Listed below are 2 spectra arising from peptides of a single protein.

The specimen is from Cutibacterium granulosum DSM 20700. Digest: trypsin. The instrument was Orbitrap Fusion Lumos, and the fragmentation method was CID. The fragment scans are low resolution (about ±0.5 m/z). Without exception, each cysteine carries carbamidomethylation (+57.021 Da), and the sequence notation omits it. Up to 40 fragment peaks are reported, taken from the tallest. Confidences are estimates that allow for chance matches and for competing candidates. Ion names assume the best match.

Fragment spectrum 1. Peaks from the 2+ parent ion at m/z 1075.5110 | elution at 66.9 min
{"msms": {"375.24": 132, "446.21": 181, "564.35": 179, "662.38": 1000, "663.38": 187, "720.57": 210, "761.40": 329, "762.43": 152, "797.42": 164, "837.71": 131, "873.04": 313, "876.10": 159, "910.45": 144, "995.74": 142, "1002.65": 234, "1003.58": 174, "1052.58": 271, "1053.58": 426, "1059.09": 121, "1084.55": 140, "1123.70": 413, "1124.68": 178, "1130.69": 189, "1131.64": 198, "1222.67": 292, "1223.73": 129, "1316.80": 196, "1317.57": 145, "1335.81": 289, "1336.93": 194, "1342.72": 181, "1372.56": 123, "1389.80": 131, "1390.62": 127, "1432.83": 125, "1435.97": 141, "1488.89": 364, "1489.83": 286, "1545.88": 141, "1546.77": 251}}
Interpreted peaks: 375.24 is y3 | 446.21 is y4 | 761.40 is y7 | 1002.65 is y9 | 1130.69 is y10 | 1316.80 is y11 | 1488.89 is y13 | 1545.88 is y14 | 837.71 is y15^2 | 873.04 is y16^2 | 1389.80 is b12 | 1131.64 is b10-17 | 662.38 is y6 or b6 | 762.43 is y7 isotope | 1003.58 is y9 isotope | 1390.62 is b12 isotope | 1489.83 is y13 isotope
Plausible peptides: {"EYLAQGGDWQQIVSEAAER": 0.99}

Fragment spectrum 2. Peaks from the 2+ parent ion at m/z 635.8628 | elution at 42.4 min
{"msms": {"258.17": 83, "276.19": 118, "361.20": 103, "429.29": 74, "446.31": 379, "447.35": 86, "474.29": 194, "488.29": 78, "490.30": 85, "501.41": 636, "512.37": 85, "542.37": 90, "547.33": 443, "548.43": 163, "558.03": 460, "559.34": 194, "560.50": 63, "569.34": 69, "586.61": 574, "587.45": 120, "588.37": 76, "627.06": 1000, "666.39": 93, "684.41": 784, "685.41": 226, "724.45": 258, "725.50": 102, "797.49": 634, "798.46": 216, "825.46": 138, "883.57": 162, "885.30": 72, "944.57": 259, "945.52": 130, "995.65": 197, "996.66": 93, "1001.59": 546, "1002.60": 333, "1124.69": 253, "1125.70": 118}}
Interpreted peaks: 276.19 is y2 | 446.31 is y4 | 547.33 is y5 | 684.41 is y6 | 797.49 is y7 | 944.57 is y8 | 1001.59 is y9 | 501.41 is y9^2 | 558.03 is y10^2 | 586.61 is y11^2 | 474.29 is b5 | 724.45 is b7 | 825.46 is b8 | 995.65 is b10 | 1124.69 is b11 | 258.17 is y2-18 | 429.29 is y4-17 | 666.39 is y6-18 | 569.34 is b6-18 | 627.06 is precursor-18^2 | 447.35 is y4 isotope | 548.43 is y5 isotope | 685.41 is y6 isotope | 725.50 is b7 isotope | 798.46 is y7 isotope | 945.52 is y8 isotope | 996.66 is b10 isotope | 1002.60 is y9 isotope | 1125.70 is b11 isotope
Plausible peptides: {"VGIGFLHTGIEK": 0.99}

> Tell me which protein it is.
NADH-quinone oxidoreductase subunit D (nuoD, U1FBF2).

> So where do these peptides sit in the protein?
EYLAQGGDWQQIVSEAAER (9-27), VGIGFLHTGIEK (63-74).

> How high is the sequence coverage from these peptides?
The covered part amounts to 31 of 436 residues (7%).